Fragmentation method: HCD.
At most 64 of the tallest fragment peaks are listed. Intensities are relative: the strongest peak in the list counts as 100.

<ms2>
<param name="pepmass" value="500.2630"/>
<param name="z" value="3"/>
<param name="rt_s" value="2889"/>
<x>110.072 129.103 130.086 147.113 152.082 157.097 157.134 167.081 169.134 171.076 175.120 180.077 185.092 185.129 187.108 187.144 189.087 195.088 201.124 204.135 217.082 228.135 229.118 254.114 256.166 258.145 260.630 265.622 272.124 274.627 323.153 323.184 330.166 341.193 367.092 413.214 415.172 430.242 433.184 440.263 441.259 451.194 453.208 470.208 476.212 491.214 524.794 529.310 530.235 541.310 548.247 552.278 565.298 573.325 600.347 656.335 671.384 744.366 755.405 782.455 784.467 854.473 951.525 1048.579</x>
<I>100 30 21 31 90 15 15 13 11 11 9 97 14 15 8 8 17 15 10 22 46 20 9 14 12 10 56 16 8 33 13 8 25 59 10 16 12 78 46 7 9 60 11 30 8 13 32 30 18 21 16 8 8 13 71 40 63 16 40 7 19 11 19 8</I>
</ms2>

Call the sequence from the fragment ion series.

Precursor m/z 500.2630, charge 3+, neutral mass 1497.767 Da.

y ions, from the C-terminus, starting at water plus a proton (19.018):
y1 147.113: +128.095 = K
y2 204.135: +57.022 = G
y3 341.193: +137.058 = H
y4 440.263: +99.070 = V
y5 541.310: +101.047 = T
y6 656.335: +115.025 = D
y7 755.405: +99.070 = V
y8 854.473: +99.068 = V
y9 951.525: +97.052 = P
y10 1048.579: +97.054 = P
Mass difference, last y ion to MH+: 450.20 = an open gap

Starting from a proton (1.007), the b series reads from the N-terminus:
b1 180.077: +179.070 = H with the terminal +42.01
b? 451.194: +271.117 = maybe D + R; order not shown
b? 548.247: +97.053 = P
b? 744.366: +196.119 = maybe P + V; order not shown

That gives (+42.01)-H<gap 271.117>PPVVDTVHGK; these steps do not settle the rest.

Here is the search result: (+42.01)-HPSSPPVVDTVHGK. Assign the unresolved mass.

271.117 = PSS (calculated 271.117)
Whole peptide: calculated 1497.758 Da, measured 1497.767.

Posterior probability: 99%
Matched peaks:
- Imm-H, 110.07
- y1-H2O, 129.10
- y1-NH3, 130.09
- y1, 147.11
- a1, 152.08
- PS-CO internal, 157.10
- PS-H2O internal, 167.08
- b1, 180.08
- PS internal, 185.09
- y2-NH3, 187.11
- DT-CO internal, 189.09
- HG internal, 195.09
- TV internal, 201.12
- y2, 204.14
- DT internal, 217.08
- PSS-H2O internal, 254.11
- b5-H2O²⁺, 265.62
- PSS internal, 272.12
- b5²⁺, 274.63
- b6²⁺, 323.15
- y3-H2O, 323.18
- y3, 341.19
- b8-H2O²⁺, 413.21
- b4-H2O, 433.18
- y4, 440.26
- b4, 451.19
- DTVH internal, 453.21
- y10²⁺, 524.79
- b5-H2O, 530.24
- y5, 541.31
- b5, 548.25
- PSSPPV internal, 565.30
- y6, 656.34
- b7, 744.37
- y7, 755.41
- y8, 854.47
- y9, 951.53
- y10, 1048.58